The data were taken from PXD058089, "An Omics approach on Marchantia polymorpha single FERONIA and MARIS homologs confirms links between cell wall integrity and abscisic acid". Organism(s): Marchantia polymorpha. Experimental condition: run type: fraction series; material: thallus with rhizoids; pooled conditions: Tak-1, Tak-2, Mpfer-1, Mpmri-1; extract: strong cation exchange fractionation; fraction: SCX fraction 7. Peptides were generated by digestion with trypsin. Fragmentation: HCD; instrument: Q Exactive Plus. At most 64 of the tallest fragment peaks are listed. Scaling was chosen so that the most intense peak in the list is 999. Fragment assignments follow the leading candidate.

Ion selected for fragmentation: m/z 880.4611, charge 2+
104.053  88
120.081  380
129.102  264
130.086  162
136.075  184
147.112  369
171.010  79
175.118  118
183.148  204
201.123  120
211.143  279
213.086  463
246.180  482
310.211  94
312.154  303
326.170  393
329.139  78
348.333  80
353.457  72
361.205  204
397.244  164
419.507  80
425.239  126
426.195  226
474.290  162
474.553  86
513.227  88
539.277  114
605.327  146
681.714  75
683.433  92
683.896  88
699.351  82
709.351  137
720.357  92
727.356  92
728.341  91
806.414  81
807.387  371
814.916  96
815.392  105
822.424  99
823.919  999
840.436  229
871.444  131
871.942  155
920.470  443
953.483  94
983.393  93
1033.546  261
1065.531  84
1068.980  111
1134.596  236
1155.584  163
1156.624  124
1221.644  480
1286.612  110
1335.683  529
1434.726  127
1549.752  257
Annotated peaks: 104.053 (imm M), 129.102 (y1-18), 130.086 (y1-17), 147.112 (y1), 183.148 (a2), 201.123 (internal LS), 211.143 (b2), 213.086 (internal PD), 246.180 (y2), 312.154 (internal PDV), 326.170 (b3), 361.205 (y3), 397.244 (a4), 425.239 (b4), 426.195 (internal PDVN), 474.290 (y4), 513.227 (internal PDVNS), 539.277 (b5), 605.327 (y5), 709.351 (b7-18), 720.357 (y6), 727.356 (b7), 807.387 (y7), 814.916 (y15-18^2), 815.392 (y15-17^2), 822.424 (b8-18), 823.919 (y15^2), 840.436 (b8), 871.444 (p-18^2), 871.942 (p-17^2), 920.470 (y8), 1033.546 (y9), 1134.596 (y10), 1155.584 (b11), 1221.644 (y11), 1286.612 (b12), 1335.683 (y12), 1434.726 (y13), 1549.752 (y14)
Candidate: IPDVNSTLLSDMLDVK [confident, 99%]
Theoretical neutral mass: 1758.9074 Da
Precursor mass error: +0.2 ppm
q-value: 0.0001
Neutral mass: 1758.908 Da
Stretches of unproven order: none